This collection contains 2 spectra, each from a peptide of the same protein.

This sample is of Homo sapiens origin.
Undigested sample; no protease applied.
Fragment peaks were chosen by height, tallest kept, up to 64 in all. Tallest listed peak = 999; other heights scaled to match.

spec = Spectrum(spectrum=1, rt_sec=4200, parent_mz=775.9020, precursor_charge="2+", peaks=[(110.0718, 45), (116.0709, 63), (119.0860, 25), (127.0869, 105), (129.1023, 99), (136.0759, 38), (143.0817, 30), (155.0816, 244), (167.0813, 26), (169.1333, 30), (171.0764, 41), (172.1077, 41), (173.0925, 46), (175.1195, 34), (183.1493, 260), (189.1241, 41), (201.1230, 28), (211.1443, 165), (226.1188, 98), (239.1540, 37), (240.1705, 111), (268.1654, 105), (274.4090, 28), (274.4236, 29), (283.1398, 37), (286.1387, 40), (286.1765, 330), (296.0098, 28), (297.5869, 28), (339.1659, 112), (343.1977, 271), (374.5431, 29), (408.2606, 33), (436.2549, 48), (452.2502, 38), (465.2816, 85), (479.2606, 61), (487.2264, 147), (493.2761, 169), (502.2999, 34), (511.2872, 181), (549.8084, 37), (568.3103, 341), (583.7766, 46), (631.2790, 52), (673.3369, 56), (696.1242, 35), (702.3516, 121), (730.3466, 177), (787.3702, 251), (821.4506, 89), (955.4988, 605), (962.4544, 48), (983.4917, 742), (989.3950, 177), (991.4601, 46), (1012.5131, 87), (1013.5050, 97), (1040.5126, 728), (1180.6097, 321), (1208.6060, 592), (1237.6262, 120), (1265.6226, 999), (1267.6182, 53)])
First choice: ARGSDGSVGPVGPAGPIG
Certainty: confident, 99%
Peak assignments: 127.09 -> internal GP-28 | 155.08 -> internal GP | 183.15 -> internal PI-28 | 189.12 -> y2 | 211.14 -> internal PI | 226.12 -> internal GPA | 268.17 -> y3-18 | 283.14 -> internal GPAG | 286.18 -> y3 | 343.20 -> y4 | 436.25 -> internal PAGPI | 479.26 -> internal PVGPAG | 487.23 -> b5 | 511.29 -> y6 | 568.31 -> y7 | 631.28 -> b7 | 702.35 -> a8 | 730.35 -> b8 | 787.37 -> b9 | 821.45 -> y10 | 955.50 -> a11 | 983.49 -> b11 | 1012.51 -> a12 | 1040.51 -> b12 | 1180.61 -> a14 | 1208.61 -> b14 | 1237.63 -> a15 | 1265.62 -> b15

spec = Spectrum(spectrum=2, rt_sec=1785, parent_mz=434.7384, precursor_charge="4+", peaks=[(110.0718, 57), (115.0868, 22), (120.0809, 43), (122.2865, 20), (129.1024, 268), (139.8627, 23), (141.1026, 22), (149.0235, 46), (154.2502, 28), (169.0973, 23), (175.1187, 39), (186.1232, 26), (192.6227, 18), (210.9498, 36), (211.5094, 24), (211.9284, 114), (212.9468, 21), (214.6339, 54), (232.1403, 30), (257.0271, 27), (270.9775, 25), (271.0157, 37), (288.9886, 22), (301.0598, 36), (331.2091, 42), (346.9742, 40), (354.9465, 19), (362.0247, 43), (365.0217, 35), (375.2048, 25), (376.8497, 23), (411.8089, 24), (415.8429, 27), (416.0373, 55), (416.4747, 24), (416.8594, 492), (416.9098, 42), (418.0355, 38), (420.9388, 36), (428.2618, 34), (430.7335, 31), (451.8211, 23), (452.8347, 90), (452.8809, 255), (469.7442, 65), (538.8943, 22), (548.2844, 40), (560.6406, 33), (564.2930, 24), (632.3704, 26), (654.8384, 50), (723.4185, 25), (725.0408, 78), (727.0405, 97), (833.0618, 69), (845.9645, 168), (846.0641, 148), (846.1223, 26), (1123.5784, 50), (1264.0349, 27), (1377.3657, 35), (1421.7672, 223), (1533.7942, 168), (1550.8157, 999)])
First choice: GKEGLRGPRGDQGPVGR
Certainty: confident, 99%
Peak assignments: 169.10 -> b2-17 | 175.12 -> y1 | 186.12 -> b2 | 214.63 -> y4(2+) | 232.14 -> y2 | 331.21 -> y3 | 375.20 -> b11(3+) | 428.26 -> y4 | 548.28 -> y11(2+) | 654.84 -> b13(2+) | 1123.58 -> b11 | 1421.77 -> y14 | 1533.79 -> y15-17 | 1550.82 -> y15

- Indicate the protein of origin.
  Collagen alpha-2(I) chain (COL1A2, P08123).

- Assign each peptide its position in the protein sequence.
  ARGSDGSVGPVGPAGPIG (233-250), GKEGLRGPRGDQGPVGR (814-830).

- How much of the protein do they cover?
  The sequence coverage is 35 of 1366 residues, equal to 3%.